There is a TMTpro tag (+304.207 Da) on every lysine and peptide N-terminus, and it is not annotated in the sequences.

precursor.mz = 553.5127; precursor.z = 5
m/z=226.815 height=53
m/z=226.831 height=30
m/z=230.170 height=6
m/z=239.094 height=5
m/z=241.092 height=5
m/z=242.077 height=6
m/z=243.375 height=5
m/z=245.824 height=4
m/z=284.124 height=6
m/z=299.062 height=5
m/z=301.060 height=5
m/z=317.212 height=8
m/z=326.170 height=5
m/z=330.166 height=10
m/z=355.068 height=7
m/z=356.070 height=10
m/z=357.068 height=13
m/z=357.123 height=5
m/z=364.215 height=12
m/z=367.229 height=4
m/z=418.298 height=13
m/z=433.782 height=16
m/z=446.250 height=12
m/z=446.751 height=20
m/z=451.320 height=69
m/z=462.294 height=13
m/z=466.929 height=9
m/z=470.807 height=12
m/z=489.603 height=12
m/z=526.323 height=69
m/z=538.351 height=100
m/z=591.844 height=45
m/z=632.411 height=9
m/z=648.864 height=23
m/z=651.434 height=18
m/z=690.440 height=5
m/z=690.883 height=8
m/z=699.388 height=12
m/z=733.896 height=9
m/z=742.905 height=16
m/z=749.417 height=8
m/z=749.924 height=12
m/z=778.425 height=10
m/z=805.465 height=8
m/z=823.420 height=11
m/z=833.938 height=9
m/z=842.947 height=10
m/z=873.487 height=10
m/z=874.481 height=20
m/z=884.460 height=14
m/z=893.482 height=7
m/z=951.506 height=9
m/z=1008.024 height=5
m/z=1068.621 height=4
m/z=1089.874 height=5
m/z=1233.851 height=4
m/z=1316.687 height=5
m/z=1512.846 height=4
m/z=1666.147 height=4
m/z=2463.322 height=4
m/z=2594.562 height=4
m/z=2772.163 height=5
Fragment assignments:
- 451.320: y1
- 538.351: y2
- 651.434: y3
- 433.782: b2(2+)
- 462.294: b3(2+)
- 526.323: b4(2+)
- 591.844: b5(2+)
- 648.864: b6(2+)
- 699.388: b7(2+)
- 742.905: b8(2+)
- 778.425: b9(2+)
- 842.947: b10(2+)
- 733.896: b8-18(2+)
- 833.938: b10-18(2+)
- 884.460: b11-18(2+)
- 330.166: internal-TID
Top candidate: EKGQMNTSAETIDVLSK (confidence 0.99)
PTMs: only the fixed ones
Elemental formula: C100[13C]21H206N24[15N]6O39S
Mass error: -1.3 ppm
Matched intensity: 51%
Bond coverage: 12 of 16
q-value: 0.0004

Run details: The specimen is from Bdellovibrio bacteriovorus HD100. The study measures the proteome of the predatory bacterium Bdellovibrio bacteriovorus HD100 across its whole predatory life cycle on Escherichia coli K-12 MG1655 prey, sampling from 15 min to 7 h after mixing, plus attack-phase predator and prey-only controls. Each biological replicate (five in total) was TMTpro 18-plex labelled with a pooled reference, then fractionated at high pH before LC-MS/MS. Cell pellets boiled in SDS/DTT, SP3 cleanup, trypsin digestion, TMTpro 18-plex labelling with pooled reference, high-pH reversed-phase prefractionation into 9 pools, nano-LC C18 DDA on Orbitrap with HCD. Sample conditions: strain: HD100 and K-12 MG1655; material: cell pellet; genotype: wild type; medium: Ca/HEPES buffer. The peptides come from proteins digested with trypsin. Instrument of acquisition: Orbitrap Fusion Lumos.